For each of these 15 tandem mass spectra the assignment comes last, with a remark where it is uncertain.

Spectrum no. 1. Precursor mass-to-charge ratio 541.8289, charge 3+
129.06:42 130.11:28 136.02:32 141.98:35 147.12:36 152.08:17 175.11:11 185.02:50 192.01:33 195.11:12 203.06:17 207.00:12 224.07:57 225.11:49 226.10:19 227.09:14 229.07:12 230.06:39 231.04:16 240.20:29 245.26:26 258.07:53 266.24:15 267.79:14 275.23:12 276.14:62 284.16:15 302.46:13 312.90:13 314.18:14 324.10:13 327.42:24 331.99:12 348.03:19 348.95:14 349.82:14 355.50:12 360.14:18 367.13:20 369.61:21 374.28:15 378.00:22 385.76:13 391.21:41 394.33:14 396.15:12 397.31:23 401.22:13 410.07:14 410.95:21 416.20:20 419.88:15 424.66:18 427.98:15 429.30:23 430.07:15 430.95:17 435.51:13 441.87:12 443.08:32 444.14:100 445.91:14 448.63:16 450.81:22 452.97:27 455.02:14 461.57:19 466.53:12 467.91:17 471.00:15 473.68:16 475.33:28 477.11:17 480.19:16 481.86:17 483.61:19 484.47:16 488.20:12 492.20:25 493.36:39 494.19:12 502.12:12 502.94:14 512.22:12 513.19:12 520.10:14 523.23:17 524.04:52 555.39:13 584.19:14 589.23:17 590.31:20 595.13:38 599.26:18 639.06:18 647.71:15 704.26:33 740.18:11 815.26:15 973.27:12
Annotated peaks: 129.06 (y1-H2O) | 147.12 (y1) | 203.06 (a2) | 276.14 (y2) | 391.21 (y3) | 455.02 (b4) | 520.10 (y4) | 524.04 (b5-H3PO4) | 589.23 (y5-H3PO4)
Potential peptides:
#1 DDSHS(+79.97)AEDS(+79.97)EDEK	low
#2 DDS(+79.97)HSAEDS(+79.97)EDEK	very low
#3 DDS(+79.97)HS(+79.97)AEDSEDEK	very low

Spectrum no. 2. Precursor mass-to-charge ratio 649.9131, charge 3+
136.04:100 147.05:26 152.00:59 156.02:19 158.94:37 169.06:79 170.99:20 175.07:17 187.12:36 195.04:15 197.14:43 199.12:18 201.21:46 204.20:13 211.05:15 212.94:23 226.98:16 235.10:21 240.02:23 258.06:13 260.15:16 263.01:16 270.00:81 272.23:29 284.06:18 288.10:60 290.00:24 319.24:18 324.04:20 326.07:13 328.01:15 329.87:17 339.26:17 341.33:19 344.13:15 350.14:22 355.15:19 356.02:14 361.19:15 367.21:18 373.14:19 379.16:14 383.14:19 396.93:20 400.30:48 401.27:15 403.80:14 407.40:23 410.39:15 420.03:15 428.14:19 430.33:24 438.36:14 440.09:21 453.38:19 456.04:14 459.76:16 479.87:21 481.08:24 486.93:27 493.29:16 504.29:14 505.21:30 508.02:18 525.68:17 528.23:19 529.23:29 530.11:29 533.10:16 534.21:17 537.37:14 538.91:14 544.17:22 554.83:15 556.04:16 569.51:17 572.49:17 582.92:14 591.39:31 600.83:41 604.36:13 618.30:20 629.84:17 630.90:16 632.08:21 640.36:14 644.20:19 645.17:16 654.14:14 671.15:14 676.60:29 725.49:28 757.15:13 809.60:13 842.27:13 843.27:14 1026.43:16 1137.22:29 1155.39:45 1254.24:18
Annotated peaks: 169.06 (b2-H2O) | 175.07 (y1) | 187.12 (b2) | 260.15 (a3) | 272.23 (y2) | 288.10 (b3) | 400.30 (y4) | 528.23 (y9^2) | 529.23 (y5)
Potential peptides:
#1 DATIPVES(+79.97)DT(+79.97)DDEGAPR	fairly high
PTMs: phosphorylation on S8 and phosphorylation on T10

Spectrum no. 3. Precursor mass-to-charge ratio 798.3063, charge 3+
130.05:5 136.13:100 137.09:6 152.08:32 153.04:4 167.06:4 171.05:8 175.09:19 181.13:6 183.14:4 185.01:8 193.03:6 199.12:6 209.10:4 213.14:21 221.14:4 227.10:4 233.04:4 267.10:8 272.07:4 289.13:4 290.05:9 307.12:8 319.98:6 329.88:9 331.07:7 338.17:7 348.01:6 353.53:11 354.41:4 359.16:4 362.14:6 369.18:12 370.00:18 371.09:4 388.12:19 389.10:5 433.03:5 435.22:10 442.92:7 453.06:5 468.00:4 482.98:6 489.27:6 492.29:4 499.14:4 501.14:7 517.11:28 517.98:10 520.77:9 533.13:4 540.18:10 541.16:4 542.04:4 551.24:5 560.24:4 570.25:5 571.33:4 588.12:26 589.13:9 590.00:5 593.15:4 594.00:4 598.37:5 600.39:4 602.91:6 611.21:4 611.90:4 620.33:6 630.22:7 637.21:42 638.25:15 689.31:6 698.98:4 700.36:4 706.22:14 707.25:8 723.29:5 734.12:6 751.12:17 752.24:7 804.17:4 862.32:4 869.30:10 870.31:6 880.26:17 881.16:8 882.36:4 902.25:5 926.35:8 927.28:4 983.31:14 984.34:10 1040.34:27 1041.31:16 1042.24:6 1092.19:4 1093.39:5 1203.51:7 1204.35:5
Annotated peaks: 136.13 (Imm-Y) | 175.09 (y1) | 233.04 (b2-H2O) | 272.07 (y2-H2O) | 290.05 (y2) | 353.53 (y6-H3PO4^2) | 370.00 (b3-H2O) | 371.09 (b3-H2O M+1) | 388.12 (b3) | 389.10 (b3 M+1) | 435.22 (y7-H3PO4^2 or y3-H2O) | 453.06 (y3) | 499.14 (b4-H2O) | 517.11 (b4) | 517.98 (b4 M+1) | 520.77 (y10-H3PO4^2) | 540.18 (y4) | 588.12 (b5) | 589.13 (b5 M+1) | 637.21 (y5) | 638.25 (y5 M+1) | 706.22 (y6-H3PO4) | 707.25 (y6-H3PO4 M+1) | 751.12 (b6) | 752.24 (b6 M+1) | 804.17 (y6) | 869.30 (y7-H3PO4) | 870.31 (y7-H3PO4 M+1) | 880.26 (b7) | 881.16 (b7 M+1) | 926.35 (y8-H3PO4) | 983.31 (y9-H3PO4) | 984.34 (y9-H3PO4 M+1) | 1040.34 (y10-H3PO4) | 1041.31 (y10-H3PO4 M+1) | 1203.51 (y11-H3PO4) | 1204.35 (y11-H3PO4 M+1)
Potential peptides:
#1 SYHEAYEPDYGGGYS(+79.97)PSYDR	high
PTMs: phosphorylation on S15

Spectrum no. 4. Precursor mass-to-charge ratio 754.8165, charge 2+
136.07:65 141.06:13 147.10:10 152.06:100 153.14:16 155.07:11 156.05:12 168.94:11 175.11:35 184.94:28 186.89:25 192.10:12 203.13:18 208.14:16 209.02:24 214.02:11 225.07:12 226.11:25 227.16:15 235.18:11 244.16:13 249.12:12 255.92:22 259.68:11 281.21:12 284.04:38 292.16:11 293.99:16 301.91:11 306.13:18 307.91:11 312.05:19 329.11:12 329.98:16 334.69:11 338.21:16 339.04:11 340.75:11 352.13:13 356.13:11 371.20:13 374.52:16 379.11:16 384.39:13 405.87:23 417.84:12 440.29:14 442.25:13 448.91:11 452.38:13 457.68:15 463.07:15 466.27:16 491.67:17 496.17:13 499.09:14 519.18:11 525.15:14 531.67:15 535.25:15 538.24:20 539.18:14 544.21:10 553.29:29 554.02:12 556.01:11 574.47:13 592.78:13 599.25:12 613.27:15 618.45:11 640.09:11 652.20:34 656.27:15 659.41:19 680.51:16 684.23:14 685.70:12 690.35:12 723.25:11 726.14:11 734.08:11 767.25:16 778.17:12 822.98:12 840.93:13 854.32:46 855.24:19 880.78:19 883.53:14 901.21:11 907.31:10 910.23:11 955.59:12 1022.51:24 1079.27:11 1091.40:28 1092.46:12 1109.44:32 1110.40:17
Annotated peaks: 136.07 (Imm-Y) | 175.11 (y1 or a2) | 203.13 (b2) | 284.04 (b3-H2O) | 338.21 (y2) | 371.20 (b4-H2O) | 466.27 (y3) | 538.24 (b5-H2O) | 553.29 (y4) | 556.01 (b5) | 652.20 (y5) | 767.25 (y6) | 854.32 (y7) | 855.24 (y7 M+1) | 1022.51 (y9-H3PO4) | 1109.44 (y10-H3PO4) | 1110.40 (y10-H3PO4 M+1)
Potential peptides:
#1 DSVSS(+79.97)VSDVSQYR	low
#2 DSVS(+79.97)SVSDVSQYR	low

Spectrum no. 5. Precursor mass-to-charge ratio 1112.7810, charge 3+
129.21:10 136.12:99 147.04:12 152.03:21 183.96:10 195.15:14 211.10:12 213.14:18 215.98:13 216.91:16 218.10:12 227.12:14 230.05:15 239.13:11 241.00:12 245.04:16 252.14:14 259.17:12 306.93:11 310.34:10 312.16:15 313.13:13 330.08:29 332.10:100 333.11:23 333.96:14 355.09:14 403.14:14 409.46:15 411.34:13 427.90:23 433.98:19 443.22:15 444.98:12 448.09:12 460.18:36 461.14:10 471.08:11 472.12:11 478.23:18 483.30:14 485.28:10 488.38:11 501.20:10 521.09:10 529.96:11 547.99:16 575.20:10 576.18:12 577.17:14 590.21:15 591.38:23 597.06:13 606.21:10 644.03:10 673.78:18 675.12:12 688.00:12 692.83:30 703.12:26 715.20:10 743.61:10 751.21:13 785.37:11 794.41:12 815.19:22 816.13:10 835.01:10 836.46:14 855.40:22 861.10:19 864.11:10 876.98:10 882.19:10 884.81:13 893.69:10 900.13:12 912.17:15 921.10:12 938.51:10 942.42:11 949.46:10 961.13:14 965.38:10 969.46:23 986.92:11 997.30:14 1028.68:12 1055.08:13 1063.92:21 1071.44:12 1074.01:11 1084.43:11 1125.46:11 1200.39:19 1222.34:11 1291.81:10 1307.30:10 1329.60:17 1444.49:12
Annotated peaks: no ion series assigned
Potential peptides: no confident match

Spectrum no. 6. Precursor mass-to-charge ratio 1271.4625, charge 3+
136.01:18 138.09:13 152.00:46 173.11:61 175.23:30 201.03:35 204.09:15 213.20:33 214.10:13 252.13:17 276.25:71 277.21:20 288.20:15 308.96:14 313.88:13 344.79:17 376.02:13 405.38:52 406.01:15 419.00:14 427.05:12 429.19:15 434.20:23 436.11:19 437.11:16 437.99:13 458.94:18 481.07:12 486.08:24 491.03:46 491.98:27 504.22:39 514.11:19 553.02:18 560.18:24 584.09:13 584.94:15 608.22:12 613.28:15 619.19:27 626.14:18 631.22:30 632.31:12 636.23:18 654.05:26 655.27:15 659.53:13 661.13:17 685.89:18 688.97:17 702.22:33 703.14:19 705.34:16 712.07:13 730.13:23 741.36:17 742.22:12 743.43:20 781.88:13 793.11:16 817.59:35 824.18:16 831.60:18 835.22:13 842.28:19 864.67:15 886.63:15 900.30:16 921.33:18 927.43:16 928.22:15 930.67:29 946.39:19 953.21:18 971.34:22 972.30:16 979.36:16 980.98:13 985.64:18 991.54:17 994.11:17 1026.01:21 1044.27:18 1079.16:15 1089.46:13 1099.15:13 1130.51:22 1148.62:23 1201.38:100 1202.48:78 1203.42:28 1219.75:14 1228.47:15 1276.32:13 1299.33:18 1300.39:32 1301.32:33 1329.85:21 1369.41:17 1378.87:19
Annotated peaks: no ion series assigned
Potential peptides: unidentified

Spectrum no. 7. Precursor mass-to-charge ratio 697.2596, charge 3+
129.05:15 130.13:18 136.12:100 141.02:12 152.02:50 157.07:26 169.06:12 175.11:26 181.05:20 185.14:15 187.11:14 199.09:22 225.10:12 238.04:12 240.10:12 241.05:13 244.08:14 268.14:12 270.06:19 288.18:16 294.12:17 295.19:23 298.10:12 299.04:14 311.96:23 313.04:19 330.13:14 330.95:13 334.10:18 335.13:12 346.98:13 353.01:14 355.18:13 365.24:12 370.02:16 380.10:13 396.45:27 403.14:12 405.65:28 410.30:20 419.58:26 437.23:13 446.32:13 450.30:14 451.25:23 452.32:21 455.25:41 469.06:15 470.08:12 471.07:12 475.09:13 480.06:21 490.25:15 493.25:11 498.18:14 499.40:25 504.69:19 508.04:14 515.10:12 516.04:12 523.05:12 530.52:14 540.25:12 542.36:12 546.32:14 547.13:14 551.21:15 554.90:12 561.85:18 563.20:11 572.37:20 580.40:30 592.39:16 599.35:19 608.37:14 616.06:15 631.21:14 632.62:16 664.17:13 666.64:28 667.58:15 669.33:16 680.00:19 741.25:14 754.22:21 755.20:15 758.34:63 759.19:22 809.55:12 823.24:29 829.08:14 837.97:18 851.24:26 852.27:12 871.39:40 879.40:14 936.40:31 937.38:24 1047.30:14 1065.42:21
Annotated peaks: 136.12 (Imm-Y) | 175.11 (y1) | 185.14 (b2-H3PO4) | 288.18 (y2) | 451.25 (y3) | 455.25 (b8-H2O^2) | 540.25 (b4) | 580.40 (y4) | 741.25 (b6) | 754.22 (y6) | 758.34 (b7-H3PO4) | 759.19 (b7-H3PO4 M+1) | 936.40 (y8-H3PO4)
Potential peptides:
#1 DS(+79.97)QENSDAELS(+79.97)SSEYIR	medium
#2 DSQENS(+79.97)DAELS(+79.97)SSEYIR	very low
#3 DS(+79.97)QENS(+79.97)DAELSSSEYIR	very low

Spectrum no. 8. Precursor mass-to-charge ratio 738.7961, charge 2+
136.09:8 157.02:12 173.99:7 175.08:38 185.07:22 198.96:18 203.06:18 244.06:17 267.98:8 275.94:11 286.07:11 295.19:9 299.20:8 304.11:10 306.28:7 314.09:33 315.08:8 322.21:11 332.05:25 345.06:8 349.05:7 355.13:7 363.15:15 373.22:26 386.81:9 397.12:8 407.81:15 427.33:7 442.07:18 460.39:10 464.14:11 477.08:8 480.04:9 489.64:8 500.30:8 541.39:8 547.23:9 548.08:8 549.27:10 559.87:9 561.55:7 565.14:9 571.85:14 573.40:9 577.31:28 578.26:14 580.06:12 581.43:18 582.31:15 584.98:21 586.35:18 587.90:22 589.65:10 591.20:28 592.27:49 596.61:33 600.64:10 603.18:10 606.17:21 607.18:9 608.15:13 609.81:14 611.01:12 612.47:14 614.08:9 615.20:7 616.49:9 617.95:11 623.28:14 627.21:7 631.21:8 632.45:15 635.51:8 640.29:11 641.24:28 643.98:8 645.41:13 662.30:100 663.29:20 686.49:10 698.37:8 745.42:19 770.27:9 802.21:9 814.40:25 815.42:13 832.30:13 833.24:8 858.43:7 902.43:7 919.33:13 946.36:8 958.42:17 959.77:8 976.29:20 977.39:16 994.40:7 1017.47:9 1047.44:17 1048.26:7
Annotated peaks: 157.02 (y1-H2O) | 175.08 (y1 or a2) | 185.07 (b2-H2O) | 203.06 (b2) | 275.94 (y2) | 304.11 (a3) | 314.09 (b3-H2O) | 332.05 (b3) | 363.15 (y3) | 442.07 (b5-H2O) | 464.14 (y4) | 547.23 (b6) | 565.14 (y5) | 573.40 (y11^2) | 662.30 (y6) | 663.29 (y6 M+1) | 745.42 (y7-H3PO4) | 814.40 (b9-H3PO4) | 815.42 (b9-H3PO4 M+1) | 832.30 (y8-H3PO4) | 833.24 (y8-H3PO4 M+1) | 919.33 (y9-H3PO4) | 976.29 (y10-H3PO4) | 977.39 (y10-H3PO4 M+1) | 1017.47 (y9) | 1047.44 (y11-H3PO4) | 1048.26 (y11-H3PO4 M+1)
Potential peptides:
#1 DSEAGSST(+79.97)PTTSTR	fairly high
#2 DSEAGSS(+79.97)TPTTSTR	very low
PTMs: phosphorylation on T8

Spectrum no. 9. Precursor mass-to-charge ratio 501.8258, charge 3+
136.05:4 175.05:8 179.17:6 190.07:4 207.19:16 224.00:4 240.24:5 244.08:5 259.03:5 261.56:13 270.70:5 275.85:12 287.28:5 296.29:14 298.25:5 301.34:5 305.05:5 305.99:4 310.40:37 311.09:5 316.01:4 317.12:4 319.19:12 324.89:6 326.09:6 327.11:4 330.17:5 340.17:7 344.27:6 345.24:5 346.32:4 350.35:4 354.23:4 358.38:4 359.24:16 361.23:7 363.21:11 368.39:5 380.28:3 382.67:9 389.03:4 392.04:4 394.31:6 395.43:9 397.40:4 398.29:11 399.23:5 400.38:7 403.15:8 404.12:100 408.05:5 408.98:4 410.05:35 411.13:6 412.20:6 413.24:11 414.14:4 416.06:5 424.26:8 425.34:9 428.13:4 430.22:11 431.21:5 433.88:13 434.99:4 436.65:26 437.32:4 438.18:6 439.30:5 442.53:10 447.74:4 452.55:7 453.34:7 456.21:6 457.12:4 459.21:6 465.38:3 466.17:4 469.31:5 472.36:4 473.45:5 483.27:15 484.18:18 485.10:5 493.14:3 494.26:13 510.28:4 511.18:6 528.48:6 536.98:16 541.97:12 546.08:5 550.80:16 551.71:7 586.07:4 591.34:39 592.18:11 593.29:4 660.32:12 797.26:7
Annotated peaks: 175.05 (y1) | 207.19 (b2-H3PO4) | 296.29 (y5^2) | 363.21 (y3) | 410.05 (b9^3) | 494.26 (y4) | 511.18 (b4-H3PO4) | 591.34 (y5) | 592.18 (y5 M+1) | 660.32 (y6-H3PO4)
Potential peptides:
#1 HS(+79.97)HS(+79.97)HS(+79.97)PMSTR	high
PTMs: phosphorylation on S2, phosphorylation on S4 and phosphorylation on S6

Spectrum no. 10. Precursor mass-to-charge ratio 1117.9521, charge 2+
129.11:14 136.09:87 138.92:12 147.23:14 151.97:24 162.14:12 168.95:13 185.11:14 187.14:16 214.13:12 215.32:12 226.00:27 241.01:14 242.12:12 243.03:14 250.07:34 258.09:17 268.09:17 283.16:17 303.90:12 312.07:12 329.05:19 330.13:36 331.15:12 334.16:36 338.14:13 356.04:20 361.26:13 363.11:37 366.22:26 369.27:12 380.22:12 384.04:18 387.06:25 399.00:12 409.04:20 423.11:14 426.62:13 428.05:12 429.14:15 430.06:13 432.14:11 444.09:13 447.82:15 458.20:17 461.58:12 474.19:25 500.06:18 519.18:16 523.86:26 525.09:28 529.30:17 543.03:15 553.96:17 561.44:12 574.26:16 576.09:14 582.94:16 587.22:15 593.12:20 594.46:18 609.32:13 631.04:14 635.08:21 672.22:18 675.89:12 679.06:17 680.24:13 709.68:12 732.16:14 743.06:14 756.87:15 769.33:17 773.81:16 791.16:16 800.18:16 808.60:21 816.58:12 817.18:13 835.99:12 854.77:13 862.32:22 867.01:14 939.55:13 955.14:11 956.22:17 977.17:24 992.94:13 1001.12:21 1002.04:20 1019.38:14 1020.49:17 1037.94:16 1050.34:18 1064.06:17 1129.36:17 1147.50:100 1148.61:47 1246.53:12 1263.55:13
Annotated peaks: no ion series assigned
Potential peptides: unassigned

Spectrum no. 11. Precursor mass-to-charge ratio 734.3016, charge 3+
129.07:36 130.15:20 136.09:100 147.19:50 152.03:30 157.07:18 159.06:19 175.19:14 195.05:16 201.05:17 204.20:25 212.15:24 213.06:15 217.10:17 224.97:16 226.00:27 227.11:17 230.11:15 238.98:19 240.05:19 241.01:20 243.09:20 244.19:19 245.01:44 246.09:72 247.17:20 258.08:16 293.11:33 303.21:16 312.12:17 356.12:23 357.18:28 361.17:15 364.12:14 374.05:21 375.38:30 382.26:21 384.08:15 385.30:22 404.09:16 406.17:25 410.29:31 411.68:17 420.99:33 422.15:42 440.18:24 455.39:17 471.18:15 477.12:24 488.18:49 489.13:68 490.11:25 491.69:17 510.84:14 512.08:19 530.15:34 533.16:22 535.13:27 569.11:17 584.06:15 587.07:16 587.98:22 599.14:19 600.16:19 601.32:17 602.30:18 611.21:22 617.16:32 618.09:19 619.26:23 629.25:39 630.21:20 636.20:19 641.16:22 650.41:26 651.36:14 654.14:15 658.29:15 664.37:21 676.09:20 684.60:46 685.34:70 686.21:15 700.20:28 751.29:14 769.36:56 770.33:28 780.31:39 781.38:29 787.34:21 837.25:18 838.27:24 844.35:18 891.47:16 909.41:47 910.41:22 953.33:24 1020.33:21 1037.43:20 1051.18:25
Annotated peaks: 129.07 (y1-H2O) | 136.09 (Imm-Y) | 147.19 (y1) | 157.07 (b2-H3PO4) | 246.09 (y2) | 357.18 (y3-H2O) | 375.38 (y3) | 477.12 (b9-H3PO4^2) | 488.18 (y4) | 617.16 (y5) | 636.20 (b6-H3PO4) | 780.31 (y6) | 838.27 (b8-H3PO4) | 909.41 (y7) | 910.41 (y7 M+1) | 1037.43 (y8) | 1051.18 (b9)
Potential peptides:
#1 SS(+79.97)PKS(+79.97)SDSDLQEYELEVK	very low
#2 SS(+79.97)PKSS(+79.97)DSDLQEYELEVK	very low
#3 SS(+79.97)PKSSDS(+79.97)DLQEYELEVK	very low
#4 SSPKS(+79.97)S(+79.97)DSDLQEYELEVK	very low

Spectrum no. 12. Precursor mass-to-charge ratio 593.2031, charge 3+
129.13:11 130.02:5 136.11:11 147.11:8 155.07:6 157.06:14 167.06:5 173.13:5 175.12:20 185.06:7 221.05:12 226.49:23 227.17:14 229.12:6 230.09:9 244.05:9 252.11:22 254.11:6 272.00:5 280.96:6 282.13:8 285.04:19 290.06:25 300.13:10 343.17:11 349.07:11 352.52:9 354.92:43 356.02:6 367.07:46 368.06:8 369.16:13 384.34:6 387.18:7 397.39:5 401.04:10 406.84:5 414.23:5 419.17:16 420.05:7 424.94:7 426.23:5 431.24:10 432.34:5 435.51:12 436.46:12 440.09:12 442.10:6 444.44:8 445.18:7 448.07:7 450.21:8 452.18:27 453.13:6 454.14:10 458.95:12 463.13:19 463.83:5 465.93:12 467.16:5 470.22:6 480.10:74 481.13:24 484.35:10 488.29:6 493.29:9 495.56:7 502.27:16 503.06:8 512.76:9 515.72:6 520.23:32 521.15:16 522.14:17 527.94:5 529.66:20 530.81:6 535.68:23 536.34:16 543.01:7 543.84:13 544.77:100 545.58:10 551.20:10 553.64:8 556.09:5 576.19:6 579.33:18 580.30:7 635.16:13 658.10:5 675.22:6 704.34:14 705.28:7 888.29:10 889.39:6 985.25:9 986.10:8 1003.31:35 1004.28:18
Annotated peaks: 157.06 (y1-H2O) | 175.12 (y1) | 252.11 (b2) | 290.06 (y2) | 367.07 (b3) | 368.06 (b3 M+1) | 419.17 (y3) | 431.24 (b7^2) | 452.18 (a4) | 520.23 (y4) | 551.20 (y9-H3PO4^2 or a5) | 579.33 (b5) | 580.30 (b5 M+1) | 635.16 (y5) | 704.34 (y6-H3PO4) | 705.28 (y6-H3PO4 M+1)
Potential peptides:
#1 HNDIVDS(+79.97)DS(+79.97)DTEDR	high
PTMs: phosphorylation on S7 and phosphorylation on S9

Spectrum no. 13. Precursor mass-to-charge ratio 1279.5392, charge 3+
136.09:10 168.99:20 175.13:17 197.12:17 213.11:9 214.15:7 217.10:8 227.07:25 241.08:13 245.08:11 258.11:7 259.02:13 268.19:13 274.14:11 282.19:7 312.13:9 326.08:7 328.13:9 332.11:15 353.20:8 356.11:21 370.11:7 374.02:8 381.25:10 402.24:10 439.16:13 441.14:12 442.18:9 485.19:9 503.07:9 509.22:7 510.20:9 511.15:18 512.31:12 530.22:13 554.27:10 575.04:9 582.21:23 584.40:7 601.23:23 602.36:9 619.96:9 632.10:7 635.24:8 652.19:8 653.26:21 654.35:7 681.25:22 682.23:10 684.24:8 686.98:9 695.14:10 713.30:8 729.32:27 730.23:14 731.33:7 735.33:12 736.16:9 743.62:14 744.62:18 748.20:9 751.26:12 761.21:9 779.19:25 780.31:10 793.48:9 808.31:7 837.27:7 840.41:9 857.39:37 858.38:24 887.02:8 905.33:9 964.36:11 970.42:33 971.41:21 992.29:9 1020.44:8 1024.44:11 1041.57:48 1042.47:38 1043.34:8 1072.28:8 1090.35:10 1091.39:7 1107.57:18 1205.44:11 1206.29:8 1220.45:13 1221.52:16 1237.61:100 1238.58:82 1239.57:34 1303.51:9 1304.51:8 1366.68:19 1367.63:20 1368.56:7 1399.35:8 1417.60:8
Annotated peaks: 175.13 (y1) | 274.14 (y2) | 328.13 (b3) | 370.11 (b8-H3PO4^2) | 402.24 (y3) | 510.20 (b10-H3PO4^2) | 511.15 (b5-H3PO4) | 530.22 (y4) | 582.21 (b6-H3PO4) | 601.23 (y5) | 602.36 (y5 M+1) | 652.19 (b12^2 or a6) | 681.25 (b7-H3PO4) | 682.23 (b7-H3PO4 M+1) | 729.32 (y6) | 730.23 (y6 M+1) | 751.26 (a7) | 761.21 (b7-H2O) | 779.19 (b7) | 780.31 (b7 M+1) | 808.31 (a8) | 840.41 (y7-NH3) | 857.39 (y7) | 858.38 (y7 M+1) | 905.33 (b9-H3PO4) | 970.42 (y8) | 971.41 (y8 M+1) | 1024.44 (y9-NH3) | 1041.57 (y9) | 1090.35 (b11-H3PO4) | 1091.39 (b11-H3PO4 M+1) | 1205.44 (b12-H3PO4) | 1206.29 (b12-H3PO4 M+1) | 1237.61 (y11) | 1238.58 (y11 M+1) | 1303.51 (b12) | 1304.51 (b12 M+1) | 1366.68 (y12) | 1367.63 (y12 M+1) | 1399.35 (b13-NH3) | 1417.60 (y24^2)
Potential peptides:
#1 RGNNS(+79.97)AVGS(+79.97)NADLT(+79.97)IEEDEEEEPVALQQAQQVR	high
PTMs: phosphorylation on S5, phosphorylation on S9 and phosphorylation on T14

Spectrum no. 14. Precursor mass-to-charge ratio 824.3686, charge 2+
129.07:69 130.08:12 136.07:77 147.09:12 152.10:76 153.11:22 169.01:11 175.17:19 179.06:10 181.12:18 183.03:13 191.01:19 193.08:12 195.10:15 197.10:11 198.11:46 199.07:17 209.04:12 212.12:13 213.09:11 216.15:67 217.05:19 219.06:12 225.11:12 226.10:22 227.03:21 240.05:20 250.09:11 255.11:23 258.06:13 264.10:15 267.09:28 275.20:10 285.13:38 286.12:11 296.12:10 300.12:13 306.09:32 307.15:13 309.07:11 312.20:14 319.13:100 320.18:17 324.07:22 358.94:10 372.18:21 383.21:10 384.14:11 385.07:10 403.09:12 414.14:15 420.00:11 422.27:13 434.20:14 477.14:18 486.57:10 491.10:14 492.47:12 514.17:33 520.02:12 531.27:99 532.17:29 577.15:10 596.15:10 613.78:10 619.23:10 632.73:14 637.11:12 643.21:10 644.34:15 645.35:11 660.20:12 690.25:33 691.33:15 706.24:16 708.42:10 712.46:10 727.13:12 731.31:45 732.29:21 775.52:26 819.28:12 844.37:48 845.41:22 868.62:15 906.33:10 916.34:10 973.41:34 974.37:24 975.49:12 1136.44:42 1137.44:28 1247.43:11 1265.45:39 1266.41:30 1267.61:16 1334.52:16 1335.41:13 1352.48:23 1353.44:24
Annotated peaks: 136.07 (Imm-Y) | 175.17 (y1) | 198.11 (b2-H2O) | 216.15 (b2) | 285.13 (b3-H3PO4) | 319.13 (y3) | 383.21 (b3) | 414.14 (b4-H3PO4) | 434.20 (y4) | 514.17 (y5-NH3) | 531.27 (y5) | 532.17 (y5 M+1) | 577.15 (b5-H3PO4) | 644.34 (y6) | 706.24 (b6-H3PO4) | 731.31 (y7) | 732.29 (y7 M+1) | 775.52 (precursor-H3PO4^2) | 819.28 (b7-H3PO4) | 844.37 (y8) | 845.41 (y8 M+1) | 906.33 (b8-H3PO4) | 973.41 (y9) | 974.37 (y9 M+1) | 1136.44 (y10) | 1137.44 (y10 M+1) | 1265.45 (y11) | 1266.41 (y11 M+1) | 1334.52 (y12-H3PO4) | 1335.41 (y12-H3PO4 M+1)
Potential peptides:
#1 SKS(+79.97)EYELSIPDSGR	medium
#2 S(+79.97)KSEYELSIPDSGR	very low

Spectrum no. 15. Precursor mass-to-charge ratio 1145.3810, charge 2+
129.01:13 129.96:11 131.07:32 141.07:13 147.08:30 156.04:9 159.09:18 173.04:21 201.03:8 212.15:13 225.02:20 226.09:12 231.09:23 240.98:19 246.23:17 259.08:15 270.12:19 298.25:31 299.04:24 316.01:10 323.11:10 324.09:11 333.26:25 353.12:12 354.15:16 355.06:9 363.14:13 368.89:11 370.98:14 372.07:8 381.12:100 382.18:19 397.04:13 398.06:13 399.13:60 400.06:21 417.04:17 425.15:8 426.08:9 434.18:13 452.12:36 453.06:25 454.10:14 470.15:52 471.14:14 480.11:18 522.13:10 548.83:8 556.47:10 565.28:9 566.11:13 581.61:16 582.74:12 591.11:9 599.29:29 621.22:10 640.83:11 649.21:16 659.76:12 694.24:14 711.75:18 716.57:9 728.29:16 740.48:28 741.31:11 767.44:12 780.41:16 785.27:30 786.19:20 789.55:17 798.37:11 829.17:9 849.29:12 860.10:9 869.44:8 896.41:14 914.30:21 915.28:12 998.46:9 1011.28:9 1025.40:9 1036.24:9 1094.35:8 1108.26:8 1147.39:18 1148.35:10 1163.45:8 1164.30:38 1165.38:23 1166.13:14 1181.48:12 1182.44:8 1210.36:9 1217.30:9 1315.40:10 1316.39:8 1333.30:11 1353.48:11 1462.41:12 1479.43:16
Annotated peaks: no ion series assigned
Potential peptides: no peptide assigned

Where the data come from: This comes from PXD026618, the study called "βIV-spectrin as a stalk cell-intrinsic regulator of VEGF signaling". organism=Mus musculus. The mass spectrometer used for acquisition was Orbitrap Fusion Lumos. Low-resolution MS/MS; allow 0.5 m/z on fragment masses.